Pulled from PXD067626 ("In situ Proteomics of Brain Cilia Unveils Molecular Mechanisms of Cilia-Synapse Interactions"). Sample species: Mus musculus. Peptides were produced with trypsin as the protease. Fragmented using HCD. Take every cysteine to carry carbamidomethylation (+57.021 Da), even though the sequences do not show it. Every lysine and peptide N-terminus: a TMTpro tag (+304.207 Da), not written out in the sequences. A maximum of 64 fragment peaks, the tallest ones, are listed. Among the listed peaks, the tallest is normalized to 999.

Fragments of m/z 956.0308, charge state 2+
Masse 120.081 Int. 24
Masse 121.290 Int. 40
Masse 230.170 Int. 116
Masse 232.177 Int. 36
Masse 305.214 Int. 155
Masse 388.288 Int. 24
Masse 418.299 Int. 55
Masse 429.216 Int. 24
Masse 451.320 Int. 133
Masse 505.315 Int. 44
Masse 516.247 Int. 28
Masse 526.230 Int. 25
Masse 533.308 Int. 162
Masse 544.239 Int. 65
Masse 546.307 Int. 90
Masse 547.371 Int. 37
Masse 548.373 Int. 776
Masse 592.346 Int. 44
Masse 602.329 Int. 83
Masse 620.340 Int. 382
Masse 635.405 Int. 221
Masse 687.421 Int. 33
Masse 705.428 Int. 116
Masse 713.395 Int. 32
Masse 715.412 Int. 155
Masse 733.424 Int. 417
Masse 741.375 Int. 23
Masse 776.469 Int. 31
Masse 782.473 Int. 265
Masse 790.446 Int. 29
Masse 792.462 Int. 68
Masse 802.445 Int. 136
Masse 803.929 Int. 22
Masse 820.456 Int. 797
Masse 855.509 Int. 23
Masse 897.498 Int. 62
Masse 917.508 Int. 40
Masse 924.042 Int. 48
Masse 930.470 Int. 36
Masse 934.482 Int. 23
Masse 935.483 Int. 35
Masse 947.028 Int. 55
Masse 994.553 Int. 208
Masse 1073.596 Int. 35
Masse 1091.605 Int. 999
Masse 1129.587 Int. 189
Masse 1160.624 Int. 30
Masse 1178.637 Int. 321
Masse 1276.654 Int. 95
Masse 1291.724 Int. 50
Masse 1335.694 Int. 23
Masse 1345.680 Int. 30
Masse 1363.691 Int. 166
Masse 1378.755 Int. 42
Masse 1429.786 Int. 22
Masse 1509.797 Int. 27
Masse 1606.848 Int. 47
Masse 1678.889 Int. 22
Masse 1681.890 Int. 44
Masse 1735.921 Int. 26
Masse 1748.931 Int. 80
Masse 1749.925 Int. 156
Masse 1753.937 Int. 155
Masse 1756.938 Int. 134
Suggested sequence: PMSISPPDFSPK
Match confidence: confident, 99%
Modified residues: only the fixed ones | Explained intensity: 82% | Bond coverage: 11 of 11 | Protein match: Microtubule-associated protein 1B (Map1b, P14873) | Protein positions: 1612-1623 | Neutral mass: 1910.047 Da
Ion assignments: 451.32: y1 | 548.37: y2 | 635.41: y3 | 782.47: y4 | 897.50: y5 | 994.55: y6 | 1091.61: y7 | 546.31: y7^2 | 1178.64: y8 | 1291.72: y9 | 1378.76: y10 | 1509.80: y11 | 533.31: b2 | 620.34: b3 | 733.42: b4 | 820.46: b5 | 917.51: b6 | 1129.59: b8 | 1276.65: b9 | 1363.69: b10 | 1073.60: y7-H2O | 1160.62: y8-H2O | 602.33: b3-H2O | 715.41: b4-H2O | 802.45: b5-H2O | 1345.68: b10-H2O | 505.32: a2 | 592.35: a3 | 705.43: a4 | 792.46: a5 | 1335.69: a10 | 947.03: p-H2O^2 | 544.24: internal PPDFS | 120.08: imm. F | 305.21: intact tag